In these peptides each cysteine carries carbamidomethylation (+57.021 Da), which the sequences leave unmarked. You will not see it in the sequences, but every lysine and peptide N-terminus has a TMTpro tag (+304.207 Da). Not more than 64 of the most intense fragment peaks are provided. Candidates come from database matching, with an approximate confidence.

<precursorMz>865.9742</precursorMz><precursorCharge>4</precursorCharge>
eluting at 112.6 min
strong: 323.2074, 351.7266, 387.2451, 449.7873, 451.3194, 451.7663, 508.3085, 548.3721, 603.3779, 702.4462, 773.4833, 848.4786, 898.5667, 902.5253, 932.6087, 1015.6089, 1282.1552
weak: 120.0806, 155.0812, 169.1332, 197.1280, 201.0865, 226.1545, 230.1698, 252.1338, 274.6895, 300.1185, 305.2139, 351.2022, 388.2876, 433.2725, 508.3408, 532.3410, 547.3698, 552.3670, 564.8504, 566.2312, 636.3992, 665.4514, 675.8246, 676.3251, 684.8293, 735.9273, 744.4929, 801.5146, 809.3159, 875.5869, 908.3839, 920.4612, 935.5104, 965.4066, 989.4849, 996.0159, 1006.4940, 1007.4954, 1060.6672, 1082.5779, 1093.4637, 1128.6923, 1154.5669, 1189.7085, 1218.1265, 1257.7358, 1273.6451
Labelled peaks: 451.3194 is y1 | 548.3721 is y2 | 274.6895 is y2 2+ | 744.4929 is y4 | 801.5146 is y5 | 898.5667 is y6 | 449.7873 is y6 2+ | 996.0159 is y17 2+ | 433.2725 is b1 | 532.3410 is b2 | 603.3779 is b3 | 702.4462 is b4 | 773.4833 is b5 | 902.5253 is b6 | 1015.6089 is b7 | 1128.6923 is b8 | 1257.7358 is b9 | 1218.1265 is b21 2+ | 1282.1552 is b22 2+ | 1273.6451 is b22-NH3 2+ | 155.0812 is internal PG | 169.1332 is internal PV-CO | 197.1280 is internal PV | 201.0865 is internal AE | 252.1338 is internal PGP | 351.2022 is internal PGPV | 305.2139 is cleaved tag
Interpretation: QVAVAELLENVGQVNEHDGGAQPGPVPK
Chance of being right: 99%
Close rivals: none in contention
Modifications: only the fixed ones
Molecular formula: C139[13C]14H248N38[15N]4O48
Theoretical neutral mass: 3459.8607 Da
Matched intensity: 61%
Cleavages seen: 16 of 27
Protein: Wolframin (WFS1, O76024)
Location: 194-221
Species: Homo sapiens

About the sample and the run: The biological source of the sample is Homo sapiens. Sample details: strain: GSC456; material: glioblastoma stem cells; health: glioblastoma; fraction: 04. Enzyme used for proteolysis: trypsin. Spectra were acquired by HCD fragmentation; the instrument was Orbitrap Fusion Lumos.